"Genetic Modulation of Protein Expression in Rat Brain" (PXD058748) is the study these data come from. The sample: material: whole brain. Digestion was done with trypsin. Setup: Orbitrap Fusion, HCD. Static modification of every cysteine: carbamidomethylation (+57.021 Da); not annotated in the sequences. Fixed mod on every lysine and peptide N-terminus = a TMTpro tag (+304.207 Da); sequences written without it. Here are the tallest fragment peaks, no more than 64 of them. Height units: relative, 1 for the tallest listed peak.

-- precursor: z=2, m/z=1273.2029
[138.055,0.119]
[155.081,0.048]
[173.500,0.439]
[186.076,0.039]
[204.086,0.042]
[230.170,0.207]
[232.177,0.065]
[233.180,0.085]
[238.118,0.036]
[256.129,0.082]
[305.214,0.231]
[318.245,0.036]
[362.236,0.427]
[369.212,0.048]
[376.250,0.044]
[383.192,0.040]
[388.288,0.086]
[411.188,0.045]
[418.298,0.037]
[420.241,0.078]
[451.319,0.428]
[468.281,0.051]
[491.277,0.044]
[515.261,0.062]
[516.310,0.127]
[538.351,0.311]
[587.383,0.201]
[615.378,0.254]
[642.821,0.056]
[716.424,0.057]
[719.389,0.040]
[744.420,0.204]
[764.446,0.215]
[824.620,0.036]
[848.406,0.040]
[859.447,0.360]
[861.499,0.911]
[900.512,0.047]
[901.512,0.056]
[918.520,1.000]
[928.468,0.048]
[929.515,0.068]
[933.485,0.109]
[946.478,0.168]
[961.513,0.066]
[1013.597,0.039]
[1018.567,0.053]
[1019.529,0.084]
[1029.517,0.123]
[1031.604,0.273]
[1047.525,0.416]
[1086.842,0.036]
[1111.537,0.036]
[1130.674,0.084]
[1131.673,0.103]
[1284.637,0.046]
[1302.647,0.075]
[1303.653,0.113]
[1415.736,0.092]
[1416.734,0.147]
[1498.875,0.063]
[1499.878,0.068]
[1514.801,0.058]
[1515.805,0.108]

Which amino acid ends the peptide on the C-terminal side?
Lysine [K].

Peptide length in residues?
Peptide length = 20 residues.

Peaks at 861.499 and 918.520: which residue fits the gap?
The step is 57.021; glycine (G) has residue mass 57.021 and matches it.

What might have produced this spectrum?
GPGVEDSTPSALVIGPPESK - secure

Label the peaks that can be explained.
155.081: PG internal, 238.118: PSA-H2O internal, 256.129: PSA internal, 305.214: whole tag, 362.236: b1, 369.212: PSAL internal, 383.192: PGVE internal, 411.188: PPES internal, 451.319: y1, 468.281: PSALV internal, 516.310: b3, 538.351: y2, 587.383: a4, 615.378: b4, 716.424: a5, 744.420: b5, 764.446: y4, 859.447: b6, 861.499: y5, 900.512: y6-H2O, 918.520: y6, 928.468: b7-H2O, 946.478: b7, 1013.597: y7-H2O, 1019.529: a8, 1029.517: b8-H2O, 1031.604: y7, 1047.525: b8, 1130.674: y8, 1131.673: y8 13C, 1284.637: b11-H2O, 1302.647: b11, 1303.653: b11 13C, 1415.736: b12, 1416.734: b12 13C, 1498.875: y12, 1499.878: y12 13C, 1514.801: b13

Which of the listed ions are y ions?
y1, y2, y4, y5, y6, y7, y8 and y12.